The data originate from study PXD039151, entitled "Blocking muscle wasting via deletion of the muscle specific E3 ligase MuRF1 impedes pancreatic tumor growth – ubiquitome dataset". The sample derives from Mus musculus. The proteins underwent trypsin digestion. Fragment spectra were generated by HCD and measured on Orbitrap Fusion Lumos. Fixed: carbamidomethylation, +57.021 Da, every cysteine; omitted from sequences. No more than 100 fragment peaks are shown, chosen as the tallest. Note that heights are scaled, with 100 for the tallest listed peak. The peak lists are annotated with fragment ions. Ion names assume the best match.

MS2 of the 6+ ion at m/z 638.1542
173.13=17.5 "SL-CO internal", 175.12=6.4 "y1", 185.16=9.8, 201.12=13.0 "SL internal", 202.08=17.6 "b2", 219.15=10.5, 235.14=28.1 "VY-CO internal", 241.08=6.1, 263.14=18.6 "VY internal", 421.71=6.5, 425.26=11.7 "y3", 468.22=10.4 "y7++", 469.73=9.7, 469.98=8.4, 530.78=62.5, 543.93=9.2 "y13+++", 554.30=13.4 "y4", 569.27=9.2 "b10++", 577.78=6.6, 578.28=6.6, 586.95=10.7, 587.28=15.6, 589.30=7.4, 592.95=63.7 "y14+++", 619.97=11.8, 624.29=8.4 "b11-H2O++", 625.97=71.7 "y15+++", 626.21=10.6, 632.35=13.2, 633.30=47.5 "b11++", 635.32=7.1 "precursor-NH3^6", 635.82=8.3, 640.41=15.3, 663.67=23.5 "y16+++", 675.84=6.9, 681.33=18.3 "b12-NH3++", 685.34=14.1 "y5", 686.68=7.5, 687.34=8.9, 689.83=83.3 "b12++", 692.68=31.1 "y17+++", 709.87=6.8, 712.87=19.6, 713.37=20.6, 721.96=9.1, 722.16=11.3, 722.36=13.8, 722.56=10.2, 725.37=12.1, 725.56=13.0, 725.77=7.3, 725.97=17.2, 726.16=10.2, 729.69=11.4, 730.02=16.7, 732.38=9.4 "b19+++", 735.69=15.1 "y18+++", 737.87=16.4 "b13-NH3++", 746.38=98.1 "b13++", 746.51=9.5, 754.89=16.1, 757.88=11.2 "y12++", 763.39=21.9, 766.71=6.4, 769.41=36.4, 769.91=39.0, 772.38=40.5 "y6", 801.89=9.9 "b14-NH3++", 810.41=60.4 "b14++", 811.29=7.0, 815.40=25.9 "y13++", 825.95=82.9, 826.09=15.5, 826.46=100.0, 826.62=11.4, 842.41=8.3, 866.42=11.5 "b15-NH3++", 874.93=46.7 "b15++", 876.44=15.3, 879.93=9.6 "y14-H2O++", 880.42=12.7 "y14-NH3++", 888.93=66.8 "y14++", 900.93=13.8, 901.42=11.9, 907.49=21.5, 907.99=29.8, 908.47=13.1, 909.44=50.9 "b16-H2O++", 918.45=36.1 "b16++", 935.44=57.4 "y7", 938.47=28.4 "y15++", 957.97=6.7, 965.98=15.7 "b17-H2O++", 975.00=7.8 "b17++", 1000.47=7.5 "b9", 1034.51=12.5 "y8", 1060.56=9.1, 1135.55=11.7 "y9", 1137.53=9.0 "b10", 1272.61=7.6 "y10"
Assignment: SNIDRLEGDHQLLQESLVFDNKHTVYSMEHIR
Estimated confidence: 99%
Modifications: none; Elemental formula: C165H259N49O54S; Mass error: +1.8 ppm; Bonds covered: 22 of 31; Protein match: Alpha-actinin-3 (Actn3, O88990); Neutral mass: 3822.882 Da; Order not fixed by the main ion series: S1-N2, I3-D9, N21-K22, H30-I31